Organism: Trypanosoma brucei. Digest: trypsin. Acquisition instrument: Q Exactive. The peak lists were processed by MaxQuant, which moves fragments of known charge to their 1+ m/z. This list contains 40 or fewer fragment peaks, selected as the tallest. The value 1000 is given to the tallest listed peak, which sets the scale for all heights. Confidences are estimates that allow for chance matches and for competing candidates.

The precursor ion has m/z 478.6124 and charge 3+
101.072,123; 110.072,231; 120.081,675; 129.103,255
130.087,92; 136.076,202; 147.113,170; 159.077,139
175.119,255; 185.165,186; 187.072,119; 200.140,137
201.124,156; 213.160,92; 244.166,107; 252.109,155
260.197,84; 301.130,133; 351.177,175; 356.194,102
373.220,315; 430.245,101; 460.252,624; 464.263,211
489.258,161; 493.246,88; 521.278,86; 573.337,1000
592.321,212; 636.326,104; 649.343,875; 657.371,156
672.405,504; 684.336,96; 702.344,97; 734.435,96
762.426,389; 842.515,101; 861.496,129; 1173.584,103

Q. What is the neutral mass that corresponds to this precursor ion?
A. By the relation M = (m/z − 1.00728) × 3, M is 1432.815 Da.

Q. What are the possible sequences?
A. HNVLQGLVLSPTR, 0.99

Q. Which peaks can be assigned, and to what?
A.
  175.119 y1+
  373.220 y3+
  460.252 y4+
  573.337 y5+
  672.405 y6+
  842.515 y8+
  252.109 b2+
  351.177 b3+
  464.263 b4+
  592.321 b5+
  649.343 b6+
  762.426 b7+
  861.496 b8+
  356.194 y3-NH3+
  734.435 a7+
  185.165 int. VL-CO
  201.124 int. LS
  213.160 int. VL
  101.072 imm Q
  110.072 imm H

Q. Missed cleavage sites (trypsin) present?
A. Missed cleavages: none.

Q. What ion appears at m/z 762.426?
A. What appears at m/z 762.426 is b7+, namely the first 7 residues (HNVLQGL), charge 1+.

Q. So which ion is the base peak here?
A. m/z 573.337: y5+, the last 5 residues (LSPTR), charge 1+.